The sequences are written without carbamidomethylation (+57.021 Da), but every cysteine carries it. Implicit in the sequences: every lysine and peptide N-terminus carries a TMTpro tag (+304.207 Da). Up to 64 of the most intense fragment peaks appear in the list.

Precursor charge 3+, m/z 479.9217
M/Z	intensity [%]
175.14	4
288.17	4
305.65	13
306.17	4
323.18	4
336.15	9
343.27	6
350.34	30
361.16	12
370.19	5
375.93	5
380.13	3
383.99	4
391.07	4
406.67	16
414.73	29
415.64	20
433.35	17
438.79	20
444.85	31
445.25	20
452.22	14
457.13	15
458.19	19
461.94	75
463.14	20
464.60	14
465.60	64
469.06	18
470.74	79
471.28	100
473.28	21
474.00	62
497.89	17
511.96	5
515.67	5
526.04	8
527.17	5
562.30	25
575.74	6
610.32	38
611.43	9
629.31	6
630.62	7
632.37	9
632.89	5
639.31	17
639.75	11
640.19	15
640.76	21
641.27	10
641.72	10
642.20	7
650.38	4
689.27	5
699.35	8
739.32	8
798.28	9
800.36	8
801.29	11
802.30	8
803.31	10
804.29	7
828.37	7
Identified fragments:
474.00 parent-H2O+++
610.32 y5
350.34 b4++
414.73 b5++
562.30 b3
473.28 y4
438.79 y7++
433.35 b2
305.65 y5++
611.43 y5 13C
632.37 b9++
699.35 b4
739.32 y6
828.37 b5
575.74 b8++
511.96 b7++
370.19 y6++
175.14 y1
288.17 y2
Interpretation: AGEHEHGQLR (99%)
Calculated mass: 1436.7445 Da
Precursor mass error: -0.9 ppm
Intensity explained: 30%
Backbone bonds with an ion: 8 of 9
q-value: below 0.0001
From protein: Uncharacterized protein (KY5_6499, A0A291QJ07)
Observed mass: 1436.743 Da

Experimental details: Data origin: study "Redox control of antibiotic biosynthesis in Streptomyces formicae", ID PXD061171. In terms of species, the sample is from Streptomyces formicae. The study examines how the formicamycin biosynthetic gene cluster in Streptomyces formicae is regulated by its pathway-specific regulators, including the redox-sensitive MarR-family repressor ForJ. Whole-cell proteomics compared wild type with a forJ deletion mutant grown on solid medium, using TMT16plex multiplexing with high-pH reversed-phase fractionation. Conditions of this sample: material: whole-cell biomass; medium: SFM agar; time: 5 days growth. Proteins were subjected to digestion with trypsin. Run on Orbitrap Eclipse, fragmented with CID. The fragment scans are low resolution (about ±0.5 m/z).